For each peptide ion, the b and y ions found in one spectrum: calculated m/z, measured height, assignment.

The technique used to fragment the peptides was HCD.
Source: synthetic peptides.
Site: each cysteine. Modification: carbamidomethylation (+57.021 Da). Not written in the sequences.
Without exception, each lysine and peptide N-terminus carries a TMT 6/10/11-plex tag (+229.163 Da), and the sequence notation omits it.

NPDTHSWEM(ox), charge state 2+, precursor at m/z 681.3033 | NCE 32
166.05|24 y1 / 295.10|19 y2 / 344.21|30 b1 / 397.70|52 b5^2+ / 441.22|100 b6^2+ / 481.18|13 y3 /
534.26|27 b7^2+ / 556.29|84 b3 / 568.21|7 y4 / 598.78|59 b8^2+ / 657.34|65 b4 / 705.27|5 y5 /
794.40|61 b5 / 806.31|10 y6 / 881.43|44 b6 / 1018.39|6 y8 / 1067.51|11 b7 / 1196.55|5 b8

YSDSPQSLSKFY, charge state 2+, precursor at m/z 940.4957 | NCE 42
393.23|27 b1 / 480.27|11 b2 / 595.29|100 b3 / 682.32|28 b4 / 686.41|9 y3 / 773.44|18 y4 /
779.38|3 b5 / 886.52|5 y5 / 907.44|14 b6 / 973.56|9 y6 / 994.47|14 b7 / 1107.55|5 b8 /
1194.58|4 b9 / 1198.67|6 y8 / 1285.70|3 y9

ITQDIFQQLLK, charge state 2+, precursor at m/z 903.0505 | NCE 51
343.25|58 b1 / 376.28|30 y1 / 444.30|23 b2 / 489.36|12 y2 / 572.36|12 b3 / 602.44|4 y3 /
687.39|100 b4 / 730.50|1 y4 / 800.47|12 b5 / 947.54|4 b6 / 1075.60|2 b7

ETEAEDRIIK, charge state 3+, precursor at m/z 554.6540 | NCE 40
245.18|1 y2^2+ / 359.21|36 b1 / 376.28|100 y1 / 379.78|88 y4^2+ / 437.29|69 y5^2+ / 460.26|20 b2 /
489.36|92 y2 / 501.81|2 y6^2+ / 530.76|33 b7^2+ / 537.33|28 y7^2+ / 587.30|7 b8^2+ / 589.30|67 b3 /
601.85|5 y8^2+ / 602.44|51 y3 / 643.84|9 b9^2+ / 652.37|23 y9^2+ / 660.34|49 b4 / 758.54|2 y4 /
789.38|41 b5 / 904.41|41 b6 / 1073.65|2 y7 / 1303.74|2 y9

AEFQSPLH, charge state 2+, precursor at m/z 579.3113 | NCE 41
156.08|100 y1 / 269.16|5 y2 / 301.21|9 b1 / 366.21|7 y3 / 430.25|39 b2 / 577.32|30 b3 /
705.38|42 b4 / 792.41|42 b5 / 889.46|7 b6 / 1002.55|5 b7